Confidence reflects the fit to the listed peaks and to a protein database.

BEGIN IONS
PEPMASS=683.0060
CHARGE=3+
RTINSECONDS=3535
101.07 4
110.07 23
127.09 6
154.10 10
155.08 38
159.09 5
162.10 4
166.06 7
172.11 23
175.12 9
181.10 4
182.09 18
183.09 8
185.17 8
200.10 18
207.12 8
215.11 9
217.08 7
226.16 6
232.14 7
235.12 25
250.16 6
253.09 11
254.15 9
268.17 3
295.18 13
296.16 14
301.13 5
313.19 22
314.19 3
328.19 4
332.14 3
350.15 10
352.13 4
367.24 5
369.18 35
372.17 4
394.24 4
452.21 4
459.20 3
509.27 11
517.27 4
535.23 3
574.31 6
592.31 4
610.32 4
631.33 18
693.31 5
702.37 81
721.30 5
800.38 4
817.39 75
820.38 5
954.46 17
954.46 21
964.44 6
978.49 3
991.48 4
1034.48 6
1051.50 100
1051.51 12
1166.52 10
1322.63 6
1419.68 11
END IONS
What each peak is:
1051.50: y10
702.37: y7
817.39: y8
155.08: internal PG
369.18: internal PGVD
235.12: internal PH
110.07: imm. H
172.11: a2
313.19: b3
631.33: y6
200.10: b2
182.09: b2-H2O
954.46: y9
296.16: b3-NH3
295.18: b3-H2O
1419.68: y14
509.27: b5-H2O
253.09: internal HD
350.15: internal DPH
175.12: y1
254.15: internal PGV
207.12: internal PH-CO
217.08: internal DT
232.14: y2
1034.48: y10-NH3
574.31: y5
1322.63: y13
159.09: imm. W
610.32: b6-H2O
328.19: internal LVD
101.07: a1
800.38: y8-NH3
372.17: internal AGGW
394.24: b4-H2O
978.49: b10-H2O
314.19: y3-NH3
535.23: internal PHDAGG
Leading candidate: QALVDTPGVDPHDAGGWVGR
Chance of being right: 99%
Mods: none
Elemental formula: C89H135N27O29
Precursor error: +2.1 ppm
Matched intensity: 79%
Bonds covered: 12 of 19
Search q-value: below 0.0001
Protein's organism: Corynebacterium glutamicum
Precursor neutral mass: 2045.996 Da
Order not shown by the fragments: Q1-A2, V4-T6, G8-D10, G16-V18

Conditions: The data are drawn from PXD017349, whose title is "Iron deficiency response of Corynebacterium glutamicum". The sample was taken from Corynebacterium glutamicum ATCC 13032. Sample conditions: strain: ATCC 13032; genotype: wild type; material: cells; medium: glucose minimal medium; time: late exponential phase; treatment: regular iron; dose: 36 µM iron. Proteolytic enzyme: trypsin. Spectra were acquired on TripleTOF 6600.